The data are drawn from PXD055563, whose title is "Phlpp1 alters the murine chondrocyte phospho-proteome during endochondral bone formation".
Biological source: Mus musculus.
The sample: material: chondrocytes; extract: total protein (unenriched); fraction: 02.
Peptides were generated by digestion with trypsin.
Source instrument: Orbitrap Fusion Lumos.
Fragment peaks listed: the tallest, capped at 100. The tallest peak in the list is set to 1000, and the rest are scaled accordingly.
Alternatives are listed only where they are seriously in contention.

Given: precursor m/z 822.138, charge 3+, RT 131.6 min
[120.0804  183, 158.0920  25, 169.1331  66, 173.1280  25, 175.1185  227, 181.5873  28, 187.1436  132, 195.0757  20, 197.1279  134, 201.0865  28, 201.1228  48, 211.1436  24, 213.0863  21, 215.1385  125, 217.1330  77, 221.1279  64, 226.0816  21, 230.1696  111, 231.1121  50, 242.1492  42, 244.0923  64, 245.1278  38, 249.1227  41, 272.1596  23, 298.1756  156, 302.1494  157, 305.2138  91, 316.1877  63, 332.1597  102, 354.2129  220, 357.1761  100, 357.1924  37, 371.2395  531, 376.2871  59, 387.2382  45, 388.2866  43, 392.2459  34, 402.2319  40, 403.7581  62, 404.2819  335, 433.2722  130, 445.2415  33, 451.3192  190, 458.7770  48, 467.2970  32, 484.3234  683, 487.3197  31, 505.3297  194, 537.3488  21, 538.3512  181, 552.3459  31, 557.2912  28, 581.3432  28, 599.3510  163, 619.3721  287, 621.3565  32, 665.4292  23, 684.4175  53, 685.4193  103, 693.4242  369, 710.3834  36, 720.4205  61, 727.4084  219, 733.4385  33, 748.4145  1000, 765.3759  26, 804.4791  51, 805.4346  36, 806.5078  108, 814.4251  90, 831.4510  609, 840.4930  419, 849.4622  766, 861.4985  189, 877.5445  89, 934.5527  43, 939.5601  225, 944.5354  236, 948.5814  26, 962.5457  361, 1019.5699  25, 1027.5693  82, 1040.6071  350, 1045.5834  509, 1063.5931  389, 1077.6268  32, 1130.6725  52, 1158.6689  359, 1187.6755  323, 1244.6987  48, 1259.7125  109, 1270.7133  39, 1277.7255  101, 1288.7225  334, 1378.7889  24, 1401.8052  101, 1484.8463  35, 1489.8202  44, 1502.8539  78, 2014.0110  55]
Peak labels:
y1 +R: 175.1185
y3 +PV: 371.2395
y4 +I: 484.3234
y5 +D: 599.3510
y6 +Q: 727.4084
y7 +L: 840.4930
y8 +V: 939.5601
y9 +T: 1040.6071
y10 +F: 1187.6755
y11 +T: 1288.7225
y12 +L: 1401.8052
y13 +T: 1502.8539
b1 +[+304.2071]-V: 404.2819
b2 +T: 505.3297
b3 +N: 619.3721
b4 +E: 748.4145
b5 +T: 849.4622
b6 +L: 962.5457
b7 +T: 1063.5931
b9 +LT: 1277.7255
y1-NH3: 158.0920
y3-NH3: 354.2129
y4-NH3: 467.2970
y5-H2O: 581.3432
y6-NH3: 710.3834
y11-H2O: 1270.7133
y13-H2O: 1484.8463
b2-H2O: 487.3197
b5-H2O: 831.4510
b6-H2O: 944.5354
b7-H2O: 1045.5834
b8-H2O: 1158.6689
b9-H2O: 1259.7125
a1: 376.2871
a4: 720.4205
a6: 934.5527
internal PV-CO: 169.1331
internal TV-CO: 173.1280
internal TL-CO: 187.1436
internal PV: 197.1279
internal TV: 201.1228
internal IP: 211.1436
internal TL: 215.1385
internal TF-CO: 221.1279
internal NE-H2O: 226.0816
internal TF-H2O: 231.1121
internal LQ: 242.1492
internal NE: 244.0923
internal TF: 249.1227
internal TLT-H2O: 298.1756
internal TLT: 316.1877
internal LQD: 357.1761
immonium F: 120.0804
intact tag: 305.2138
Possible peptides:
1. [+304.2071]-VTNETLTLTFTVLQDIPVR | confident, 99%
Modified residues: a TMTpro tag on the N-terminus | Chemical formula: C105[13C]7H187N25[15N]2O34 | Calculated monoisotopic mass: 2463.3909 Da | Cleavages seen: 17 of 18 | Residues the ladder does not order: P17-V18